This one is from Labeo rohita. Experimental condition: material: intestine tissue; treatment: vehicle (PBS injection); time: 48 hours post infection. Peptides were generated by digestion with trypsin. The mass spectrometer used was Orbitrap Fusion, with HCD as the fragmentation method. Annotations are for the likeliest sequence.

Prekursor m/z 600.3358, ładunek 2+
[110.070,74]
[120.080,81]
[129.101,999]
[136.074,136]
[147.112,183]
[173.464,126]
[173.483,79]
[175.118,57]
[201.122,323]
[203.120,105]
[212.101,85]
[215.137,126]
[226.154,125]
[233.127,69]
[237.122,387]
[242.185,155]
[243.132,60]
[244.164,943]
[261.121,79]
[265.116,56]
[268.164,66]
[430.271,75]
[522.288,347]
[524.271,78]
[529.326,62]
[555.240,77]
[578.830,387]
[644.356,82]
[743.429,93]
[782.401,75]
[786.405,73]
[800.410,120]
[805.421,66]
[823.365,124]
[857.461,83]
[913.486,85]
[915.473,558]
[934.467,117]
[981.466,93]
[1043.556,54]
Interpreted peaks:
| m/z | ion |
|---|---|
| 147.112 | y1 |
| 244.164 | y2 |
| 529.326 | y5 |
| 644.356 | y6 |
| 743.429 | y7 |
| 915.473 | y9 |
| 1043.556 | y10 |
| 522.288 | y10++ |
| 226.154 | y2-H2O |
| 268.164 | b2-NH3 |
| 129.101 | a1 |
Best candidate: (+43.01)-LKGDVDVSVPK
How sure: 90%
PTMs: carbamylation on the N-terminus | Elemental formula: C52H90N14O18 | Precursor mass error: +1.1 ppm | Measured neutral mass: 1198.657 Da | Order taken from the database: G3-D4, V7-V9